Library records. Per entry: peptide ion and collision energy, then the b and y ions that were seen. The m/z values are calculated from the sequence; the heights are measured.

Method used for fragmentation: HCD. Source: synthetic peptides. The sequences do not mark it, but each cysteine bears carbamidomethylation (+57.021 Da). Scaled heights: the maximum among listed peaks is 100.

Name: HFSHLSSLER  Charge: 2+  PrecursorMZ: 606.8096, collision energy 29
175.119	78	y1
285.135	95	b2
372.167	7	b3
421.230	16	y7²⁺
538.280	23	y9²⁺
591.310	19	y5
704.394	17	y6
841.453	20	y7
928.485	100	y8
1075.553	24	y9

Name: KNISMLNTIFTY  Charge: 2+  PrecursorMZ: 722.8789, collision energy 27
182.081	31	y1
243.145	2	b2
283.129	100	y2
344.197	1	b6²⁺
356.229	7	b3
401.218	2	b7²⁺
430.197	28	y3
451.742	24	b8²⁺
508.284	9	b9²⁺
543.281	1	y4
574.302	11	b5
581.818	6	b10²⁺
632.342	17	b11²⁺
644.329	2	y5
687.386	15	b6
758.372	1	y6
801.429	10	b7
871.456	1	y7
902.476	37	b8
1015.560	80	b9
1162.629	49	b10
1263.677	6	b11

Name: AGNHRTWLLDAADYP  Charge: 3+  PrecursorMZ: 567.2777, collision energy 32
116.071	100	y1
279.134	11	y2
380.168	2	b4
412.202	10	b7²⁺
468.744	30	b8²⁺
525.286	19	b9²⁺
536.269	4	b5
582.799	77	b10²⁺
618.318	48	b11²⁺
637.316	4	b6
653.836	19	b12²⁺
711.350	71	b13²⁺
792.881	2	b14²⁺
823.396	8	b7
936.480	14	b8
1049.564	7	b9
1164.591	5	b10
1235.628	1	b11
1421.692	10	b13

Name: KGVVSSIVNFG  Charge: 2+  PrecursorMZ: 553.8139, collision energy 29
186.124	1	b2
223.108	72	y2
285.192	5	b3
336.208	3	b7²⁺
337.151	14	y3
384.261	21	b4
385.742	9	b8²⁺
436.219	3	y4
442.764	5	b9²⁺
471.293	6	b5
516.298	14	b10²⁺
558.325	13	b6
671.409	85	b7
770.477	59	b8
884.520	100	b9

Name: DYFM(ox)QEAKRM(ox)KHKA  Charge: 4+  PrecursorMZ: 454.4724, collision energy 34
218.150	47	y2
279.098	24	b2
329.196	6	y8³⁺
355.209	23	y3
372.210	2	y9³⁺
393.724	3	y6²⁺
414.896	4	y10³⁺
426.166	4	b3
457.771	4	y7²⁺
463.908	38	y11³⁺
493.290	25	y8²⁺
512.931	100	y12³⁺
557.811	25	y9²⁺
567.285	5	y13³⁺
621.840	86	y10²⁺
630.339	4	y5
695.358	43	y11²⁺
768.892	4	y12²⁺

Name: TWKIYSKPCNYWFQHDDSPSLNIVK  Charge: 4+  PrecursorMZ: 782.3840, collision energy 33
147.113	51	y1
246.181	37	y2
288.134	100	b2
359.265	9	y3
416.229	14	b3
473.308	14	y4
529.313	37	b4
612.815	39	y11²⁺
692.377	14	b5
740.677	14	y18³⁺
750.378	21	y13²⁺
757.342	12	b17³⁺
770.477	29	y7
812.386	11	y20³⁺
814.390	15	b12²⁺
843.418	11	y14²⁺
847.715	14	b20³⁺
857.509	26	y8
866.741	28	y21³⁺
904.436	26	y22³⁺
907.504	12	b7
924.949	18	y15²⁺
947.134	17	y23³⁺
972.536	28	y9
1087.563	31	y10
1110.513	62	y18²⁺
1224.622	23	y11
1384.632	10	b22²⁺

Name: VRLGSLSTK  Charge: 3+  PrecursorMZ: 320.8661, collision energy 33
147.113	100	y1
168.100	1	y3²⁺
213.645	1	b4²⁺
248.160	46	y2
256.177	40	b2
257.161	1	b5²⁺
335.193	85	y3
426.282	40	b4
431.261	5	y8²⁺
448.277	11	y4
513.314	65	b5
535.309	4	y5
592.330	3	y6
626.398	2	b6